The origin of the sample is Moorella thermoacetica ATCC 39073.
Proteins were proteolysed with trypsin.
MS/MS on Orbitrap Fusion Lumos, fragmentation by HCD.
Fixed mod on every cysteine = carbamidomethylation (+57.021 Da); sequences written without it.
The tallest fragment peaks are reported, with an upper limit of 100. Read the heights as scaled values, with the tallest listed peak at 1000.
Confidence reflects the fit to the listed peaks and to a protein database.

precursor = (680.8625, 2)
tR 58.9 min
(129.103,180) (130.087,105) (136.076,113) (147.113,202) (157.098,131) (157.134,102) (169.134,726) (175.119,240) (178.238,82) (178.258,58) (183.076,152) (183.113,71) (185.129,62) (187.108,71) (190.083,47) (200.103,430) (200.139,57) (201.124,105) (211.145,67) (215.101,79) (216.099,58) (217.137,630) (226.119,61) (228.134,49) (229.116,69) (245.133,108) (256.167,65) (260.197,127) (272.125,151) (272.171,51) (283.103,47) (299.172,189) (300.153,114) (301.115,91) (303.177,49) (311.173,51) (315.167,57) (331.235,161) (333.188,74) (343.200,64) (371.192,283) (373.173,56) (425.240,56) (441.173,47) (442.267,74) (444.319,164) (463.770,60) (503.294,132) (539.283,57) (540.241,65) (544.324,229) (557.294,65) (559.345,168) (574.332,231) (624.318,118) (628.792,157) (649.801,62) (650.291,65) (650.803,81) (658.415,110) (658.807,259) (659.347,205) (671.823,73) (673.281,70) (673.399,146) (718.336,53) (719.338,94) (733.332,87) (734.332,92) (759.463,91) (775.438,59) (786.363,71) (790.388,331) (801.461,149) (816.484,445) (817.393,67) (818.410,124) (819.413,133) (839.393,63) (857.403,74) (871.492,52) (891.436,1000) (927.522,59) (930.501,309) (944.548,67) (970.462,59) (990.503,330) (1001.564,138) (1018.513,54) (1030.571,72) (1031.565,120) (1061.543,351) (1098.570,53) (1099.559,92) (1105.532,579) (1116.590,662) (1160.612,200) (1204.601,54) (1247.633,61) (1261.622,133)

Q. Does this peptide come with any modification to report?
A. No, there is none to report.

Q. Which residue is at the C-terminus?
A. K, that is, lysine.

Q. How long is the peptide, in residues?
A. The peptide has 13 residues.

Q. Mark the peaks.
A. 147.113 [y1 +K], 260.197 [y2 +I], 331.235 [y3 +A], 444.319 [y4 +I], 559.345 [y5 +D], 658.415 [y6 +V], 759.463 [y7 +T], 816.484 [y8 +G], 944.548 [y9 +Q], 1001.564 [y10 +G], 1116.590 [y11 +D], 1247.633 [y12 +M], 624.318 [y12^2], 245.133 [b2 +LM], 129.103 [y1-18], 130.087 [y1-17], 927.522 [y9-17], 463.770 [y9-18^2], 1099.559 [y11-17], 217.137 [a2], 301.115 [int. DGQ], 373.173 [int. GTVD]

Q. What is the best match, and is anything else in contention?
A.
1. LMDGQGTVDIAIK | very high
Apparently also in the isolation window: VGVDVTMDQLQR, 2+, precursor 680.85. Ions: 157.098 [b2], 175.119 [y1], 256.167 [b3], 303.177 [y2], 371.192 [b4], 544.324 [y4], 659.347 [y5], 790.388 [y6], 891.436 [y7], 990.503 [y8], 1105.532 [y9], 1204.601 [y10], 1261.622 [y11]